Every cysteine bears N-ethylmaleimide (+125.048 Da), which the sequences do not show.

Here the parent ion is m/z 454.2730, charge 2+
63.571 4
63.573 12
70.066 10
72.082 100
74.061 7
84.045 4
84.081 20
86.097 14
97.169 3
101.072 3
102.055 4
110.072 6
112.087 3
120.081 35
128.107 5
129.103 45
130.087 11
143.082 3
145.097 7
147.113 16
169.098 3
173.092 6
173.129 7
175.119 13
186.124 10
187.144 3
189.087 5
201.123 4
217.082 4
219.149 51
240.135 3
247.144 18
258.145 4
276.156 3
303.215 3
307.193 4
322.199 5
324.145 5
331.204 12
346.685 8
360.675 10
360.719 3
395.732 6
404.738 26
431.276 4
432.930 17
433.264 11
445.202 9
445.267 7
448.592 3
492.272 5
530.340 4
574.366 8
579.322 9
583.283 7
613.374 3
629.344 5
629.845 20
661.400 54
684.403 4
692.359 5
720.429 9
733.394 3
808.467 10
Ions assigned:
175.119,y1 +R
303.215,y2 +K
574.366,y5 +GTL
661.400,y6 +S
331.204,y6^2
808.467,y7 +F
404.738,y7^2
247.144,b2 +VF
322.199,y6-18^2
395.732,y7-18^2
219.149,a2
445.267,precursor-18^2
72.082,imm. V
74.061,imm. T
84.081,imm. K-17
86.097,imm. L/I
112.087,imm. R-17
120.081,imm. F
Leading candidate: VFSGTLKR (98%)
Formula: C41H70N12O11
Precursor mass error: +3.0 ppm
Intensity explained: 54%
Bonds covered: 5 of 7
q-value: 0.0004
Neutral mass: 906.531 Da
Stretches of unproven order: G4-L6

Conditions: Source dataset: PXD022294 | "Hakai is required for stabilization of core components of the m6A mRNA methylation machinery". The sample material stems from Drosophila melanogaster. Sample conditions: strain: S2R+; material: cells; genotype: control knockdown (lacZ dsRNA). enzyme=trypsin. Instrument: Q Exactive Plus, HCD.